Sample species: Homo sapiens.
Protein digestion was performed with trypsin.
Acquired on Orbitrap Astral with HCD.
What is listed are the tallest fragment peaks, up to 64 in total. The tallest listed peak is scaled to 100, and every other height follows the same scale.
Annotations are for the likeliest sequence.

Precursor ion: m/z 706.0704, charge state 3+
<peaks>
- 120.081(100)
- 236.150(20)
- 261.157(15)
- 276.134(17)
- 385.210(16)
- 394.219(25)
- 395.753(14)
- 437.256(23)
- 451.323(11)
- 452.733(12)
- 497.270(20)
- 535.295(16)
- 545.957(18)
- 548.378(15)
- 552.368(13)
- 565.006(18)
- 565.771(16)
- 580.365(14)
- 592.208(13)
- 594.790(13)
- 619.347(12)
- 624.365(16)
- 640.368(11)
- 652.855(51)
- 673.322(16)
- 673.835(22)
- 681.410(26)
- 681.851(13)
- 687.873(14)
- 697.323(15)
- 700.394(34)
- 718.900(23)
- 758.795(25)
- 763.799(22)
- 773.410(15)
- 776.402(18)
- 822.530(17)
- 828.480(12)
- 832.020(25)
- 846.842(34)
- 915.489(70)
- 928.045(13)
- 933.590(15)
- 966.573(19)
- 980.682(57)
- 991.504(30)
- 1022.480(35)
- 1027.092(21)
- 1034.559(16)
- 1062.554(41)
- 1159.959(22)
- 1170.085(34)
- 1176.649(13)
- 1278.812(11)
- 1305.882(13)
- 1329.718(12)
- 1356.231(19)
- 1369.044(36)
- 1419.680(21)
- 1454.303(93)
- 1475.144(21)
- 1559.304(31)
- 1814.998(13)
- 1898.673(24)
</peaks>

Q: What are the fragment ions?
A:
y_1 451.323
y_2 552.368
y_3 681.410
y_4 828.480
b_3 640.368
b_6 915.489
b_7 1062.554
a_7 1034.559
prec-17^3 700.394
internal-FAG 276.134
Imm-F 120.081

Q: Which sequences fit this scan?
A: [+304.2071]-FSTFAGFLLFETK[+304.2071], 0.99